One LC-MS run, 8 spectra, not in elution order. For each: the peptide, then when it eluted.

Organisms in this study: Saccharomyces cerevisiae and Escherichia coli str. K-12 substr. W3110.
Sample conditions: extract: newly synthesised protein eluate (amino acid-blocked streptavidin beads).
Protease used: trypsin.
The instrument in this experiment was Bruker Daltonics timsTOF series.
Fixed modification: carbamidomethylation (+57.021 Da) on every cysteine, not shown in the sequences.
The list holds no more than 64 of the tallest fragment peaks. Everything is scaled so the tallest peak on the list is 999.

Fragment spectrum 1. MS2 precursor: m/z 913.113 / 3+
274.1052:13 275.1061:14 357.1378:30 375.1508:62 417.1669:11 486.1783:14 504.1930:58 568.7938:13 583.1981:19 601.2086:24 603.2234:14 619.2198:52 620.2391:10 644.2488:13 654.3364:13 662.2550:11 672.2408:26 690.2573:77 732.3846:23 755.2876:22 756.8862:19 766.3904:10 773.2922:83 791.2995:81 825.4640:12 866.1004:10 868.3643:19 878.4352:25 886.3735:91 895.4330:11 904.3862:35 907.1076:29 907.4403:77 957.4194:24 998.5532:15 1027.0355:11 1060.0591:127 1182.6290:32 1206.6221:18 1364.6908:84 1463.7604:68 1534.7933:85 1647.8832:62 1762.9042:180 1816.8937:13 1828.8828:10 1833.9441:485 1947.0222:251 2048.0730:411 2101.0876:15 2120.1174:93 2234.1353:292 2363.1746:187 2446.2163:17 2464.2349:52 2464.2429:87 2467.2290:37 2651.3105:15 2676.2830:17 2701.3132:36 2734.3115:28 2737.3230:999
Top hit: SGETEDATIADLAVGTAAGQIKTGSMSR
Estimated probability: 99%
Matched peaks: 766.3904 is y7, 1206.6221 is y12, 654.3364 is y13++, 1364.6908 is y14, 1463.7604 is y15, 732.3846 is y15++, 1534.7933 is y16, 1647.8832 is y17, 1762.9042 is y18, 1833.9441 is y19, 1947.0222 is y20, 2048.0730 is y21, 1060.0591 is y22++, 2234.1353 is y23, 2363.1746 is y24, 2464.2349 is y25, 274.1052 is b3, 375.1508 is b4, 504.1930 is b5, 619.2198 is b6, 690.2573 is b7, 791.2995 is b8, 904.3862 is b9, 2101.0876 is y22-H2O, 2446.2163 is y25-H2O, 357.1378 is b4-H2O, 486.1783 is b5-H2O, 601.2086 is b6-H2O, 672.2408 is b7-H2O, 773.2922 is b8-H2O, 886.3735 is b9-H2O, 957.4194 is b10-H2O, 907.1076 is p-H2O+++, 907.4403 is p-NH3+++, 2737.3230 is p
tR = 36.9 min

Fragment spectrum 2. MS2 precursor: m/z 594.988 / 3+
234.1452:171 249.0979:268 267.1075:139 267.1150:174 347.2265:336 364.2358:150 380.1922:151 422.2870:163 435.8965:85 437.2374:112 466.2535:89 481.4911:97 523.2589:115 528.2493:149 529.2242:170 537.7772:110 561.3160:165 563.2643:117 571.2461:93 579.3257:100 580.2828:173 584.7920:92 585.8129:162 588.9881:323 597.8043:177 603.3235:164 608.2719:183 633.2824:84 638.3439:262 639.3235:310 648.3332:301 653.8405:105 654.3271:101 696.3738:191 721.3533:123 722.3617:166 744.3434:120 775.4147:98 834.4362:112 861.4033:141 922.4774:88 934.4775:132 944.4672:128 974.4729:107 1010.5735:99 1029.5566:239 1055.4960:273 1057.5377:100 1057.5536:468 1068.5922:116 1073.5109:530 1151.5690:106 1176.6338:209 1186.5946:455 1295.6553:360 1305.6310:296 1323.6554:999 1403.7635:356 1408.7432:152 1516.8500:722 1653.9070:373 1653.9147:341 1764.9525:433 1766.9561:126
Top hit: EHLKAHGGENIHIISK
Estimated probability: 99%
Matched peaks: 234.1452 is y2, 347.2265 is y3, 1010.5735 is y9, 638.3439 is y12++, 1403.7635 is y13, 1516.8500 is y14, 1653.9147 is y15, 267.1075 is b2, 380.1922 is b3, 579.3257 is b5, 1073.5109 is b10, 1186.5946 is b11, 1323.6554 is b12, 775.4147 is b14++, 249.0979 is b2-H2O, 561.3160 is b5-H2O, 1055.4960 is b10-H2O, 528.2493 is b10-H2O++, 584.7920 is b11-H2O++, 1305.6310 is b12-H2O, 1295.6553 is a12, 588.9881 is p-H2O+++, 364.2358 is int. IHI
tR = 16.9 min

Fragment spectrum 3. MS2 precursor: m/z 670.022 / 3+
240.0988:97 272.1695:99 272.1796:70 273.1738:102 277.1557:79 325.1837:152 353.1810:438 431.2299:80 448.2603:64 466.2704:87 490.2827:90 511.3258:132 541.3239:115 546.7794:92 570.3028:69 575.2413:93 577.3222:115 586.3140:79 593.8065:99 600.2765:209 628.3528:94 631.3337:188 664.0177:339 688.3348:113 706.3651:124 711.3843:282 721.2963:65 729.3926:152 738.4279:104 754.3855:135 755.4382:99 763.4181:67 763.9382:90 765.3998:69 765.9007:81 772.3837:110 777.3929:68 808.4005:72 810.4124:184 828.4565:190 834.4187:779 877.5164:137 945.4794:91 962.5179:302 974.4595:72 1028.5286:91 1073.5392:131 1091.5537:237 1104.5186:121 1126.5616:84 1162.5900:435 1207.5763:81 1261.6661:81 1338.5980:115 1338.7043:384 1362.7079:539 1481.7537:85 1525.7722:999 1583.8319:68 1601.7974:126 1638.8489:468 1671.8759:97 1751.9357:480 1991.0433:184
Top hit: QQLLYTVAEKGAESTELK
Estimated probability: 99%
Matched peaks: 490.2827 is y4, 577.3222 is y5, 706.3651 is y6, 777.3929 is y7, 834.4187 is y8, 962.5179 is y9, 1091.5537 is y10, 1162.5900 is y11, 1261.6661 is y12, 631.3337 is y12++, 1362.7079 is y13, 1525.7722 is y14, 1638.8489 is y15, 1751.9357 is y16, 810.4124 is b15++, 945.4794 is y9-NH3, 1073.5392 is y10-H2O, 754.3855 is y14-H2O++, 240.0988 is b2-NH3, 353.1810 is b3-NH3, 466.2704 is b4-NH3, 628.3528 is b5-H2O, 729.3926 is b6-H2O, 828.4565 is b7-H2O, 1028.5286 is b9-H2O, 1601.7974 is b15-H2O, 664.0177 is p-H2O+++, 277.1557 is int. LY
tR = 30.6 min

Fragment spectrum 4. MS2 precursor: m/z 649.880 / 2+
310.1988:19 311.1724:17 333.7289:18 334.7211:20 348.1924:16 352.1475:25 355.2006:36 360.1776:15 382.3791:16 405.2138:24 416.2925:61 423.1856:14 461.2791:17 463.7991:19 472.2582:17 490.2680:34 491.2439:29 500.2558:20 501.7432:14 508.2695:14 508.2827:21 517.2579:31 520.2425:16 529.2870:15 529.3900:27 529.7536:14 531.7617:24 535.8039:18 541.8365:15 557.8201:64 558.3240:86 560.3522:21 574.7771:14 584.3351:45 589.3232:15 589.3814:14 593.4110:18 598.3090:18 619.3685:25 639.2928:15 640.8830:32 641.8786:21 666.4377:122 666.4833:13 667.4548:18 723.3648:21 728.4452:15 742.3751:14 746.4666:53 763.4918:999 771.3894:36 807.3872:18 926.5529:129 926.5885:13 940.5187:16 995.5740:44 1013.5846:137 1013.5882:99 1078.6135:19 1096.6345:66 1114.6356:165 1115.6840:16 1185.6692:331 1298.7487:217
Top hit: IATSYPHLLKR
Estimated probability: 99%
Matched peaks: 416.2925 is y3, 666.4377 is y5, 763.4918 is y6, 926.5529 is y7, 1013.5882 is y8, 1114.6356 is y9, 557.8201 is y9++, 1185.6692 is y10, 746.4666 is y6-NH3, 995.5740 is y8-H2O, 1096.6345 is y9-H2O, 584.3351 is y10-H2O++, 355.2006 is b4-H2O, 640.8830 is p-H2O++, 1298.7487 is p, 352.1475 is int. TSY, 423.1856 is int. ATSY, 589.3814 is int. PHLLK, 558.3240 is y9++ isotope
tR = 21.3 min

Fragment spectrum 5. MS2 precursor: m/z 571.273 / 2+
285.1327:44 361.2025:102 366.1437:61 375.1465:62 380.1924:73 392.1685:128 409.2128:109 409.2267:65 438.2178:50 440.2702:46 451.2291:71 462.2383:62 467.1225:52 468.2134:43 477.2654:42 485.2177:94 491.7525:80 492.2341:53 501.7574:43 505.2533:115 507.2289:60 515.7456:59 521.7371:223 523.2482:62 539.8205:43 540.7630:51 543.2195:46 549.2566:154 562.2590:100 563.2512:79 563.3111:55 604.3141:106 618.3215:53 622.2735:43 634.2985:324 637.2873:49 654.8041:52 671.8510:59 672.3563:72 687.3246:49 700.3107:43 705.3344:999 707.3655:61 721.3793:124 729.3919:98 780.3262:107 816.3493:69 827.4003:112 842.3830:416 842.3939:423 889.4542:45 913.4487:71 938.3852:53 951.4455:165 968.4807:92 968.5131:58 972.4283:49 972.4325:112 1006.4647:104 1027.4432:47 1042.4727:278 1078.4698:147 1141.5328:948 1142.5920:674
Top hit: VAEHAEICGR
Estimated probability: 99%
Matched peaks: 392.1685 is y3, 505.2533 is y4, 634.2985 is y5, 705.3344 is y6, 842.3939 is y7, 1042.4727 is y9, 521.7371 is y9++, 637.2873 is b6, 375.1465 is y3-NH3, 687.3246 is y6-H2O, 562.2590 is p-H2O++, 1141.5328 is p, 451.2291 is int. HAEI
tR = 14.4 min

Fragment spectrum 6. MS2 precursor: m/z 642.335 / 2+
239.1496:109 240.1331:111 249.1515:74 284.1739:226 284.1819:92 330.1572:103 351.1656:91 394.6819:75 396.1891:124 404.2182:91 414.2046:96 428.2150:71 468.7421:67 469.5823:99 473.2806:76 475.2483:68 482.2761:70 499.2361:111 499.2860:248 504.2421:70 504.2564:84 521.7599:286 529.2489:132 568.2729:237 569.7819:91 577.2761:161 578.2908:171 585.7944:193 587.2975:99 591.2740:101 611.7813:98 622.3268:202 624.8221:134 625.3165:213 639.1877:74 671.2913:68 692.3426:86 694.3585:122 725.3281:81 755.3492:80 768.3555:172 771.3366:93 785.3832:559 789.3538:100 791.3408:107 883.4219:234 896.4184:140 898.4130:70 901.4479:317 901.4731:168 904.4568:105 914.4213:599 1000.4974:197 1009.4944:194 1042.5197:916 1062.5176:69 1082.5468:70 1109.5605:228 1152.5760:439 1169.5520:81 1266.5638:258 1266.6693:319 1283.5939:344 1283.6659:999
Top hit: LQKEYFAEQK
Estimated probability: 99%
Matched peaks: 404.2182 is y3, 475.2483 is y4, 622.3268 is y5, 785.3832 is y6, 914.4213 is y7, 1042.5197 is y8, 521.7599 is y8++, 585.7944 is y9++, 499.2860 is b4, 1009.4944 is b8, 768.3555 is y6-NH3, 896.4184 is y7-H2O, 1152.5760 is y9-H2O, 577.2761 is y9-NH3++, 1283.6659 is p, 568.2729 is int. KEYF
tR = 17.2 min

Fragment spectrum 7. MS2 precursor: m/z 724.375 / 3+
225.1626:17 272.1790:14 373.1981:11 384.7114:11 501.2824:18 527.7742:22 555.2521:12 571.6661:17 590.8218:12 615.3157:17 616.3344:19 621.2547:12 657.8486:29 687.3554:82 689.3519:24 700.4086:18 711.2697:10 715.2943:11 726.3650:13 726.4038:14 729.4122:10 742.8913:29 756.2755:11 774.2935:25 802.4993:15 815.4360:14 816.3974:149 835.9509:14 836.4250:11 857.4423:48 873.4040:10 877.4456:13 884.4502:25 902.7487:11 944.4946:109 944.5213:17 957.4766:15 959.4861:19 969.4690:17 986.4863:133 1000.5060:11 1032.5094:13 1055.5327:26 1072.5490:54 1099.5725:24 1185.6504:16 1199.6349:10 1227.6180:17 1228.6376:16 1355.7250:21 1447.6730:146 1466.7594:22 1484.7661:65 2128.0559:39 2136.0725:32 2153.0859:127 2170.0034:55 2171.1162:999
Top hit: TRTQQIEELQKEWTQPR
Estimated probability: 99%
Matched peaks: 501.2824 is y4, 687.3554 is y5, 816.3974 is y6, 944.4946 is y7, 1072.5490 is y8, 1185.6504 is y9, 657.8486 is y10++, 957.4766 is y15++, 615.3157 is b5, 857.4423 is b7, 986.4863 is b8, 1099.5725 is b9, 1227.6180 is b10, 1355.7250 is b11, 1484.7661 is b12, 742.8913 is b12++, 1055.5327 is y8-NH3, 527.7742 is y8-H2O++, 969.4690 is b8-NH3, 1466.7594 is b12-H2O, 877.4456 is b14-H2O++, 1199.6349 is a10, 2171.1162 is p
tR = 25.3 min

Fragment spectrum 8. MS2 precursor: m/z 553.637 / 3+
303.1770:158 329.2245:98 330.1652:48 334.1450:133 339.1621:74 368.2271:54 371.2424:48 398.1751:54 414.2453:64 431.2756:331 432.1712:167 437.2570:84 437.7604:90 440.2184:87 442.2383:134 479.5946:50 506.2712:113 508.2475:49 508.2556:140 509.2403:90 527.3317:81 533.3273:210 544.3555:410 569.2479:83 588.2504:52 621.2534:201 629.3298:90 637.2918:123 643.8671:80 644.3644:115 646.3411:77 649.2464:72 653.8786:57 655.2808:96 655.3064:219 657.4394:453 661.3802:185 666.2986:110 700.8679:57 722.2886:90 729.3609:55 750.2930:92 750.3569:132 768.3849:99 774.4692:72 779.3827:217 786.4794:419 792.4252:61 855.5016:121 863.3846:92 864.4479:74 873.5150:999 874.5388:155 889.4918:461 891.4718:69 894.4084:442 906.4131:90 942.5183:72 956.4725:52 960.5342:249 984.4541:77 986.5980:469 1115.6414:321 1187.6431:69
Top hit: QLNSTEISELIKQR
Estimated probability: 99%
Matched peaks: 303.1770 is y2, 431.2756 is y3, 544.3555 is y4, 657.4394 is y5, 329.2245 is y5++, 786.4794 is y6, 873.5150 is y7, 437.2570 is y7++, 986.5980 is y8, 1115.6414 is y9, 414.2453 is y3-NH3, 527.3317 is y4-NH3, 855.5016 is y7-H2O, 700.8679 is y12-NH3++, 339.1621 is b3-NH3, 655.3064 is b6-H2O, 768.3849 is b7-H2O, 984.4541 is b9-H2O, 330.1652 is int. EIS, 432.1712 is int. NSTE, 437.7604 is y7++ isotope
Probable co-eluting peptide: FADLQTALTK (2+), giving 533.3273 is y5, 774.4692 is y7, 889.4918 is y8, 960.5342 is y9
tR = 30.7 min